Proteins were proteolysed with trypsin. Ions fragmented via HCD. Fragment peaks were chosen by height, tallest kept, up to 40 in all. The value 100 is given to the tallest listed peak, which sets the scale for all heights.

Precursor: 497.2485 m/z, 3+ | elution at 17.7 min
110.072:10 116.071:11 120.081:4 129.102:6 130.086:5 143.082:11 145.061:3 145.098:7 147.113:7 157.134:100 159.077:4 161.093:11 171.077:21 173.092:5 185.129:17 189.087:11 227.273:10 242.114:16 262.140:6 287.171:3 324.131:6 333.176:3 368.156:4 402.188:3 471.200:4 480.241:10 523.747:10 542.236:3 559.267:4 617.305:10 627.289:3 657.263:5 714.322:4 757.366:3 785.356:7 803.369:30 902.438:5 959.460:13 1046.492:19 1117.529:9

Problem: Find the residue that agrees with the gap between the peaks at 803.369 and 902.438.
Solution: A gap of 99.069 fits valine (V), residue mass 99.068.

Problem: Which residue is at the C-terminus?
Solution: The residue is lysine (K).

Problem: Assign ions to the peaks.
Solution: imm H 110.07, imm F 120.08, y1-18 129.10, y1-17 130.09, int(SG) 145.06, int(TA-28) 145.10, y1 147.11, a2 157.13, int(AS) 159.08, int(ST-28) 161.09, int(ST-18) 171.08, int(TA) 173.09, b2 185.13, int(ST) 189.09, y2 262.14, int(GEH) 324.13, y3 333.18, y7^2 402.19, int(GEHF) 471.20, y4 480.24, y10^2 523.75, y11^2 559.27, y5 617.31, y7-18 785.36, y7 803.37, y8 902.44, y9 959.46, y10 1046.49, y11 1117.53

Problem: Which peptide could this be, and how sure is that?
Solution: AISTASGVGEHFADK
Confidence in the match: 0.99

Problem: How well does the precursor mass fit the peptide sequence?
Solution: Error in ppm: +1.9 (calculated m/z 497.2476).

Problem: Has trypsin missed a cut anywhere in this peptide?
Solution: None present.